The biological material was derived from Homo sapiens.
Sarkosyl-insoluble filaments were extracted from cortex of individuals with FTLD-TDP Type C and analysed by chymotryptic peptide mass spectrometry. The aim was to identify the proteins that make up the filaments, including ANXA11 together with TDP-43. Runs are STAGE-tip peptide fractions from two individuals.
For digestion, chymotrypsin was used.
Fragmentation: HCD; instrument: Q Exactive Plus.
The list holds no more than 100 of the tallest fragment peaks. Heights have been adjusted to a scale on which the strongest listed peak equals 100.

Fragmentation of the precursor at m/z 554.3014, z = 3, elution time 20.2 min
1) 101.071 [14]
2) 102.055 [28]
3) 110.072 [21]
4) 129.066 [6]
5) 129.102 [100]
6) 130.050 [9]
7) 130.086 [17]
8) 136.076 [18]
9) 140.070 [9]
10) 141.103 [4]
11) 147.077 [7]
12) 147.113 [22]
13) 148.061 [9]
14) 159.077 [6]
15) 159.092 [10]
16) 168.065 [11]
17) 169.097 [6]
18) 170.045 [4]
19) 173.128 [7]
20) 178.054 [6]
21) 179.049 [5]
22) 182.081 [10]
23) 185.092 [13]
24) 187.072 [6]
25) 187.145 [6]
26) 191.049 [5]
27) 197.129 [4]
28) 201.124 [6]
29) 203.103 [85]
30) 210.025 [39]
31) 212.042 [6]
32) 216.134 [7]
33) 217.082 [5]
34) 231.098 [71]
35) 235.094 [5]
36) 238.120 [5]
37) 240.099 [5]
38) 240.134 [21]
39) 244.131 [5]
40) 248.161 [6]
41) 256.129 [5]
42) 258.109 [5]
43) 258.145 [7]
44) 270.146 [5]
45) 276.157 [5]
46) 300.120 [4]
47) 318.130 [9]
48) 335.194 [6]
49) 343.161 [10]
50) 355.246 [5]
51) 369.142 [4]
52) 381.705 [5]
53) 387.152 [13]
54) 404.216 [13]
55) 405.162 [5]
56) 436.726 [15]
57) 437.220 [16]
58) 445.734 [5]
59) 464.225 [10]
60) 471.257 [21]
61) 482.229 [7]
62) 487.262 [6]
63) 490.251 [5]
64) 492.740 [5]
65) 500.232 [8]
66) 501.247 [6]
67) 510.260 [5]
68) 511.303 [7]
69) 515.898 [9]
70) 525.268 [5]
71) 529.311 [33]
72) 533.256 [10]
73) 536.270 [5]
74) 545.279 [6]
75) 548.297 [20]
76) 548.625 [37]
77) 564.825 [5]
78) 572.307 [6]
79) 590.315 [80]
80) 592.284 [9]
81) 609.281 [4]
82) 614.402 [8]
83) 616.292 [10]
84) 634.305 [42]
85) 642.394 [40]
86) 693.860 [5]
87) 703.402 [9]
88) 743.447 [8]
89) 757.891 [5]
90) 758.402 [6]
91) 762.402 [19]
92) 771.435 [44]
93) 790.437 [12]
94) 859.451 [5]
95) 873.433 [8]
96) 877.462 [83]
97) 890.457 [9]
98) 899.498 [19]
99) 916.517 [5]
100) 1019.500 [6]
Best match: RVVSSIEQKTEGAEK - 99%
Molecular formula: C69H121N21O26
Calculated mass: 1659.8792 Da
Matched intensity: 44%
Bond coverage: 10 of 14
From protein: 14-3-3 protein zeta/delta (YWHAZ, P63104)
Location: 60-74
Measured neutral mass: 1659.882 Da
Peptide ends: one end was not made by the enzyme
Order taken from the database: R1-V3, G12-A13
Marked peaks:
y1: 147.113
y2: 276.157
y4: 404.216
y5: 533.256
y6: 634.305
y7: 762.402
y7^2+: 381.705
y8: 890.457
y8^2+: 445.734
y9: 1019.500
y9^2+: 510.260
b3: 355.246
b5: 529.311
b6: 642.394
b7: 771.435
b8: 899.498
b10^2+: 564.825
b14^2+: 757.891
y1-H2O: 129.102
y1-NH3: 130.086
y2-H2O: 258.145
y6-H2O: 616.292
y8-NH3: 873.433
y8-H2O^2+: 436.726
y8-NH3^2+: 437.220
y9-H2O^2+: 501.247
b5-H2O: 511.303
a6: 614.402
a7: 743.447
prec-H2O^3+: 548.297
prec-NH3^3+: 548.625
internal EGA-H2O: 240.099
internal EGA: 258.109
internal EGAE: 387.152
immonium Q: 101.071
immonium E: 102.055